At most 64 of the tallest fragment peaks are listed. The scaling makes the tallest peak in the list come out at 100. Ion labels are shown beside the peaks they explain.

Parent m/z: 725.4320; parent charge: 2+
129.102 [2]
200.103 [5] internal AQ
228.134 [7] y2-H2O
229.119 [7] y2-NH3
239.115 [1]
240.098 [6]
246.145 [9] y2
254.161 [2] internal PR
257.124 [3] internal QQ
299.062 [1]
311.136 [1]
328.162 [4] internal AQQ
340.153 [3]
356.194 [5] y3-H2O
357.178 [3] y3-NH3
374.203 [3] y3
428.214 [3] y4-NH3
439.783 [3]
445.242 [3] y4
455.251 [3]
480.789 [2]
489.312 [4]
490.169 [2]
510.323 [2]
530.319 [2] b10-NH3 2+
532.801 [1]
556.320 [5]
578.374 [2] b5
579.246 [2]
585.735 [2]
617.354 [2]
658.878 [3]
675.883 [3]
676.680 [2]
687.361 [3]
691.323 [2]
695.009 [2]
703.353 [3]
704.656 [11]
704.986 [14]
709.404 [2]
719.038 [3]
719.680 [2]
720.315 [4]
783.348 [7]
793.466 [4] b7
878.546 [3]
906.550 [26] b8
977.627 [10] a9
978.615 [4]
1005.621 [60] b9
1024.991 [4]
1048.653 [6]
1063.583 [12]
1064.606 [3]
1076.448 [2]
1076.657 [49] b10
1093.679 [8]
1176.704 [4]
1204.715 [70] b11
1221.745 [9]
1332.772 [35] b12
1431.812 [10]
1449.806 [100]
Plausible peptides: {"KPRPVSQLVAQQV": 0.99}
Modified residues: none
Calculated monoisotopic mass: 1448.8463 Da
Precursor mass error: +2.1 ppm
Intensity explained: 54%
Bond coverage: 7 of 12
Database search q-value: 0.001
Source protein: YY1-associated factor 2 (YAF2, Q8IY57)
Protein positions: 52-64

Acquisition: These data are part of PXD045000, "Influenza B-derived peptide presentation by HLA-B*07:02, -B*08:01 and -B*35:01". Species of origin: Homo sapiens. Sample conditions: strain: C1R.B*07:02; material: B-lymphoblastoid cells; genotype: transfected with HLA-B*07:02; treatment: uninfected; extract: HLA class I peptides immunopurified with W6/32 antibody; fraction: pool 5. The workflow contained no protease digestion step. The data come from Q Exactive.